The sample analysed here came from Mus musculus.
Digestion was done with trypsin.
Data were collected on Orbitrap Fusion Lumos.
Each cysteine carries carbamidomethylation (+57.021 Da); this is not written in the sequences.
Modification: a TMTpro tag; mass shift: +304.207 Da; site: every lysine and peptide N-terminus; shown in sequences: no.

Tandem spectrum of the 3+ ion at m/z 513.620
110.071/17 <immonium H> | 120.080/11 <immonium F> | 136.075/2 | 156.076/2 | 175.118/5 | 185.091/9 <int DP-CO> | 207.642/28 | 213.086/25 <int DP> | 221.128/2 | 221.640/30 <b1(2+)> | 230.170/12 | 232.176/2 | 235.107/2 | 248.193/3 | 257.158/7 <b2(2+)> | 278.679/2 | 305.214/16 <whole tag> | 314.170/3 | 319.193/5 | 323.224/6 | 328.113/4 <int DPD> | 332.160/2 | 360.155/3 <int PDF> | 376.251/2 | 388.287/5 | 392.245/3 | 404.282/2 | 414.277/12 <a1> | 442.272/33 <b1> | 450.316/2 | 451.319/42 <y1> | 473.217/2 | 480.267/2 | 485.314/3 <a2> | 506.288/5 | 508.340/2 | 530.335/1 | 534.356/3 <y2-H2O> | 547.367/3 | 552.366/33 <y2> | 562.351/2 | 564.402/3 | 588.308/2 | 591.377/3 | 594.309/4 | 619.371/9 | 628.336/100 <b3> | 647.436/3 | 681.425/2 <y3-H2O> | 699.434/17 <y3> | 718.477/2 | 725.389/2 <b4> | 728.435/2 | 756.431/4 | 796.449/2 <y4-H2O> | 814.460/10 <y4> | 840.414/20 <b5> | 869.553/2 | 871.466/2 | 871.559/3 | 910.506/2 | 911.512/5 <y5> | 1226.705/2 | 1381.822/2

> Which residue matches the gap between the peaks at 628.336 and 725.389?
The difference is 97.053, which corresponds to proline (P), residue mass 97.053.

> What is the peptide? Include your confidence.
HADPDFTK
Confidence in the match: secure

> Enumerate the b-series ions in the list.
b1, b2, b3, b4 and b5.